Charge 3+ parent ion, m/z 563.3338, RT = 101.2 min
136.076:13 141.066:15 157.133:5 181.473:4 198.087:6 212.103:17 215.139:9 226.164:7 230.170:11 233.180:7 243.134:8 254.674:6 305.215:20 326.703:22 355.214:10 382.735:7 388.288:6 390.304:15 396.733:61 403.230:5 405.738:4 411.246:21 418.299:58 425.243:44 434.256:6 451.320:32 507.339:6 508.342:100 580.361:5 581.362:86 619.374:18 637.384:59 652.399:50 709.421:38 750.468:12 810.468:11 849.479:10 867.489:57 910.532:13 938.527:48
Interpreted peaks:
mz,ion
451.320,y_1 +K(tmtpro)
226.164,y_1^2
508.342,y_2 +G
254.674,y_2^2
637.384,y_3 +E
750.468,y_4 +L
418.299,b_1 +(tmtpro)-I
581.362,b_2 +Y
652.399,b_3 +A
709.421,b_4 +G
810.468,b_5 +T
867.489,b_6 +G
938.527,b_7 +A
619.374,y_3-H2O
849.479,b_6-H2O
390.304,a_1
910.532,a_7
215.139,int(LE-CO)
243.134,int(LE)
136.076,Y immonium
305.215,intact tag
Possible peptides:
1. (tmtpro)-IYAGTGALEGK(tmtpro) [very strong]
Mods: a TMTpro tag on the N-terminus and a TMTpro tag on K11 | Molecular formula: C64[13C]14H128N14[15N]4O22 | Theoretical neutral mass: 1686.9802 Da | Precursor error: -0.4 ppm | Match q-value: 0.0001 | Neutral mass: 1686.980 Da

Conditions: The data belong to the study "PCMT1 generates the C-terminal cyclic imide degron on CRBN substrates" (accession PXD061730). Species in the dataset: Homo sapiens and Mus musculus. Experimental condition: run type: fraction series; material: hippocampus; tmt channels: wild type and Crbn knockout mice (4 each); fraction: 14. Cleavage enzyme: trypsin. These are HCD spectra acquired on Orbitrap Eclipse.